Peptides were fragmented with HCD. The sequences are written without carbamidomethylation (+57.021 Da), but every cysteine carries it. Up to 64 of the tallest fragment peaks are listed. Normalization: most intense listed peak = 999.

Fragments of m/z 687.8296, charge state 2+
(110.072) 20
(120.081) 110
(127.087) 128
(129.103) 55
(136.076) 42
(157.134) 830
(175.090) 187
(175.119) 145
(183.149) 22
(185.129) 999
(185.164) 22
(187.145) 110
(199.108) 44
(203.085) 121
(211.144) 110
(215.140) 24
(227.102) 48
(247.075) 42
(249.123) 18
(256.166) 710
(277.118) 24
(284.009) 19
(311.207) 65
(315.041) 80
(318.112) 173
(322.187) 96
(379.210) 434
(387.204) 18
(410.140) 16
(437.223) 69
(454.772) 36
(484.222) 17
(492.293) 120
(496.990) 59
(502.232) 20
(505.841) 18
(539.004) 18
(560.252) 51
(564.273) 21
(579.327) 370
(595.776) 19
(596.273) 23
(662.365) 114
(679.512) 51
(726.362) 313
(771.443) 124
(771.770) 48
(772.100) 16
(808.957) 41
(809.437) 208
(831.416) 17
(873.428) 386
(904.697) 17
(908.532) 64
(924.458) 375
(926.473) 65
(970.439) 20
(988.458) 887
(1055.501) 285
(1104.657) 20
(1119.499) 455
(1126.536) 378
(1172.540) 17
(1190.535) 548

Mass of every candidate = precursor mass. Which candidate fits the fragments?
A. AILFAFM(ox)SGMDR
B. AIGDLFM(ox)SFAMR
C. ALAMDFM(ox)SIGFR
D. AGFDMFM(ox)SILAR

C

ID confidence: 0.99
Fragment ions:
120.081 → imm F
157.134 → a2
175.090 → int AM-CO
175.119 → y1
185.129 → b2
203.085 → int AM
247.075 → int MD
256.166 → b3
318.112 → int AMD
322.187 → y2
379.210 → y3
387.204 → b4
410.140 → int DFM(ox)
437.223 → y7++
484.222 → b5-H2O
492.293 → y4
502.232 → b5
560.252 → y9++
579.327 → y5
595.776 → y10++
596.273 → y10++ isotope
662.365 → y6-CH4SO
726.362 → y6
809.437 → y7-CH4SO
873.428 → y7
924.458 → y8-CH4SO
970.439 → y8-H2O
988.458 → y8
1055.501 → y9-CH4SO
1119.499 → y9
1126.536 → y10-CH4SO
1190.535 → y10